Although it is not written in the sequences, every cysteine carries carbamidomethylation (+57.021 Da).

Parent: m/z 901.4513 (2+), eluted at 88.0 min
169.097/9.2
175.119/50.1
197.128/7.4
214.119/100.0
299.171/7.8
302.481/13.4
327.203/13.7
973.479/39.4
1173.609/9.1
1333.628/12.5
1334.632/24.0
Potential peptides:
1) VNIAACSLGGAQWALDR	very likely
Precursor mass error: -3.4 ppm
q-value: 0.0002
Measured neutral mass: 1800.888 Da
Ions assigned: 175.12 [y1]; 973.48 [y9]; 1173.61 [y11]; 1333.63 [y12]; 214.12 [b2]; 327.20 [b3]; 299.17 [int NIA]

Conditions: The sample comes from Microbacterium sp. LEw-1055. Sample details: strain: Viu22. The protein sample was treated with trypsin for digestion. For these measurements the instrument was Q Exactive HF.